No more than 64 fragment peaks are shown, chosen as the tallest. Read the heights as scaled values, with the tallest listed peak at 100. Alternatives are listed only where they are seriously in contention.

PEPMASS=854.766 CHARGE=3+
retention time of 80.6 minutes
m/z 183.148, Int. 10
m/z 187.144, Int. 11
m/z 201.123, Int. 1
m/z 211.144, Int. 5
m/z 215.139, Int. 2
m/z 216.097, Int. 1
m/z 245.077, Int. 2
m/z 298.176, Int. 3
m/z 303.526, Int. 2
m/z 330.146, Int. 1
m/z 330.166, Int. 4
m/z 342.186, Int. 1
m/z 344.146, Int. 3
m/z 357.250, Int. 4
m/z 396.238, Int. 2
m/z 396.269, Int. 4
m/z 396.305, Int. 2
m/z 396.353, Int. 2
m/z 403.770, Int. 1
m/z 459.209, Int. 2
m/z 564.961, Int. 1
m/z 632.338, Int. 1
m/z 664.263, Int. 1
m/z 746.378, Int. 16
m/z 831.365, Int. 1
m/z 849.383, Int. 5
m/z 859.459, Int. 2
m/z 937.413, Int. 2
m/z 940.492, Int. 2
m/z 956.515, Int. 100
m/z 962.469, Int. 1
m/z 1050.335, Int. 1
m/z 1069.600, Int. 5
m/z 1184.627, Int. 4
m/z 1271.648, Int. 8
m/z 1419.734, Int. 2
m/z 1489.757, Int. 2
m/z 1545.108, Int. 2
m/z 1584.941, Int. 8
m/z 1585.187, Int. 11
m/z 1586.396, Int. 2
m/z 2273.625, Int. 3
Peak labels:
mz,ion
632.338,y5
746.378,y6 +N
859.459,y7 +I
956.515,y8 +P
1069.600,y9 +I
1184.627,y10 +D
1271.648,y11 +S
1489.757,y13 +AF
215.139,b2 +TL
330.166,b3 +D
459.209,b4 +E
187.144,a2
183.148,internal-PL-CO
211.144,internal-PL
216.097,internal-NT
245.077,internal-DE
298.176,internal-SPL
342.186,internal-PLM
344.146,internal-DEV
Candidates, best first:
1. TLDEVSPLMSAFSDIPINTNIER (firm)
Modifications: none
Elemental formula: C111H180N28O39S
Theoretical neutral mass: 2561.2683 Da
Bonds covered: 11 of 22
Protein match: FERM domain-containing protein (A0A5K4F9X8)
Protein positions: 515-537
Order taken from the database: T1-L2, V5-S10, A11-F12, T19-R23

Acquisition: Source species: Schistosoma mansoni. Sample details: material: esophageal fragment; time: adult, 45 days after mouse infection. Digestion was done with trypsin.